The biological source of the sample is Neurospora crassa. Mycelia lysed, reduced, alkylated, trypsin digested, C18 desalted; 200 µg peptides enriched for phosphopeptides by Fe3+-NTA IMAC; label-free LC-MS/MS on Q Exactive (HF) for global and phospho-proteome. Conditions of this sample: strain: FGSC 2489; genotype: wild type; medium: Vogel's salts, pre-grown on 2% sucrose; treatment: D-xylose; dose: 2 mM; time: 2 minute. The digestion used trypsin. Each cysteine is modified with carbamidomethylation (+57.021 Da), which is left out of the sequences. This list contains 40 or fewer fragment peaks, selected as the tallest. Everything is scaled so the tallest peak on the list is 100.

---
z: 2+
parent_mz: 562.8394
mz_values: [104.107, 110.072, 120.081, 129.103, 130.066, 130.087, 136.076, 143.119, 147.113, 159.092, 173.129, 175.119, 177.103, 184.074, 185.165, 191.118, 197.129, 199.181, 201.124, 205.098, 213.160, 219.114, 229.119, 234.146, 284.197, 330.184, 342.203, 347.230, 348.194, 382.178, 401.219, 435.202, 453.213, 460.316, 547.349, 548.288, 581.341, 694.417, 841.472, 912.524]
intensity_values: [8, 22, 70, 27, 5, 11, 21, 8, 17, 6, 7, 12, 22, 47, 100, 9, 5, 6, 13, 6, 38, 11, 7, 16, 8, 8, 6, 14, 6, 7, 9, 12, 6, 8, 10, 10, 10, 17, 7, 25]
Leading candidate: IVAFFSLLSK
Posterior probability: 99%
Modified residues: none; Formula: C56H89N11O13; Monoisotopic mass: 1123.6641 Da; Share of listed intensity explained: 66%; Cleavages seen: 8 of 9; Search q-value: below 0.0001; Residues the ladder does not order: I1-V2
Peak identities:
ion	m/z
imm F	120.081
y1-H2O	129.103
y1-NH3	130.087
y1	147.113
int SL-CO	173.129
a2	185.165
int AF-CO	191.118
int SL	201.124
b2	213.160
int AF	219.114
y2	234.146
b3	284.197
int FSL-H2O	330.184
y3	347.230
int FSL	348.194
int FFS	382.178
int AFFS	453.213
y4	460.316
y5	547.349
y6	694.417
y7	841.472
y8	912.524